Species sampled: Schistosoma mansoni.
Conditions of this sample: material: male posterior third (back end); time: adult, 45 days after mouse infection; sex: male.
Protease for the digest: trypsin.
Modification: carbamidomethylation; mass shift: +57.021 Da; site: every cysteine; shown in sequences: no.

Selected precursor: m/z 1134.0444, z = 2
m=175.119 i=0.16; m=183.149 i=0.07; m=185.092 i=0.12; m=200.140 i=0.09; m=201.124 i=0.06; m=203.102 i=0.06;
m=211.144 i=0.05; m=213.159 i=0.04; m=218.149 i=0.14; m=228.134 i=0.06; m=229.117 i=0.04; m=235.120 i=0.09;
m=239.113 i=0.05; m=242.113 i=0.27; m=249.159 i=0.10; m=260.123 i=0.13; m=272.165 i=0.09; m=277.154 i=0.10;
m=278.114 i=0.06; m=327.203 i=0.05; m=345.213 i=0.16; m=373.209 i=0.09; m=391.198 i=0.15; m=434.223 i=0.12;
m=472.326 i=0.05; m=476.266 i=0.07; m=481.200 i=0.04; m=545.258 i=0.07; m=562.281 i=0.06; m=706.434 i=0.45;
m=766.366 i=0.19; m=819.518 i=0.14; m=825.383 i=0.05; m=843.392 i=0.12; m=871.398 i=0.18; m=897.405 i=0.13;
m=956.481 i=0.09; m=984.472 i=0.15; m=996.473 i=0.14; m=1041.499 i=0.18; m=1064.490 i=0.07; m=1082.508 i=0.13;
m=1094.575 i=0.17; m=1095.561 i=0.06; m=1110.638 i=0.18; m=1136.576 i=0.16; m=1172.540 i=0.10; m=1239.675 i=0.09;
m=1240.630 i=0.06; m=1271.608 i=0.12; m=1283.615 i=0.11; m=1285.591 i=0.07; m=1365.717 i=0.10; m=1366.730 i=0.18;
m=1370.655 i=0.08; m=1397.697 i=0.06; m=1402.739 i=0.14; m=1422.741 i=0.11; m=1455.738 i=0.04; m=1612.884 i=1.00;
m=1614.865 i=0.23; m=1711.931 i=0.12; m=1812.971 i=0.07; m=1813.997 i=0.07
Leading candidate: IYNIDDHIGMVVMGFQTDAK
Chance of being right: 0.99
Modifications: none; Chemical formula: C100H155N25O31S2; Precursor error: -0.9 ppm; Bond coverage: 12 of 19; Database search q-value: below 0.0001; Protein match: Proteasome subunit alpha type-3 (G4VHX9); Measured neutral mass: 2266.074 Da; Order not shown by the fragments: I1-Y2, I4-H7, G14-F15, T17-D18, A19-K20
Peak annotations: y7 766.37, b7 871.40, b9 1041.50, b3 391.20, b8 984.47, y9 996.47, y2 218.15, y8 897.41, b11 1271.61, a7 843.39, y4 434.22, y12 1283.62, a2 249.16, b2 277.15, b10 1172.54, a8 956.48, y2-H2O 200.14, b12 1370.66, y5-NH3 545.26, y5 562.28, y2-NH3 201.12, y10 1095.56, int(IDDH) 481.20